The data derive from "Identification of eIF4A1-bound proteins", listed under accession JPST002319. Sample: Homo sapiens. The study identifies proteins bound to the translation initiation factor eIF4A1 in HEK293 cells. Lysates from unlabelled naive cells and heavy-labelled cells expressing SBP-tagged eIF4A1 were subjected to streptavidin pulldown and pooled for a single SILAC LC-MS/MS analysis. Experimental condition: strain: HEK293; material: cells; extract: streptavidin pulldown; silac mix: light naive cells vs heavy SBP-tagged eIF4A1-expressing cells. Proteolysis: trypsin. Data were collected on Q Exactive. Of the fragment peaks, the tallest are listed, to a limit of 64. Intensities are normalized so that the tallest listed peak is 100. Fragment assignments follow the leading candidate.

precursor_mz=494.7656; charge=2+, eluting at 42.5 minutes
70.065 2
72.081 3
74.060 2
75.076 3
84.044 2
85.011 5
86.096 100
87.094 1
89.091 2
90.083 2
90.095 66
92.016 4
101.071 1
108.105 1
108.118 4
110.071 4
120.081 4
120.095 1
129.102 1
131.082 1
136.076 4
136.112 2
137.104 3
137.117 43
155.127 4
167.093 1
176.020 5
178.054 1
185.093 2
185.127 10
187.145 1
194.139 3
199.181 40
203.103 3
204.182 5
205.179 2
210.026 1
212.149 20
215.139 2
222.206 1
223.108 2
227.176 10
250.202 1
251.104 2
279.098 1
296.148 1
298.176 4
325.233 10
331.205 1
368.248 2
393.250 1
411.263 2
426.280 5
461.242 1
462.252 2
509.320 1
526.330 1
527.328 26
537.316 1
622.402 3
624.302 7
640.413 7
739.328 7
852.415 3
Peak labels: L/I immonium at 86.096; y1 at 185.127; y5 at 739.328; y4 at 624.302; F immonium at 120.081; Y immonium at 136.076; y6 at 852.415; E-H2O immonium at 84.044; y3 at 461.242; a2 at 222.206; b2 at 250.202
Possible sequences:
1. K[+8.0142]IDYFER[+10.0083], probability 0.55
2. none of these, probability 0.45
Measured neutral mass: 987.517 Da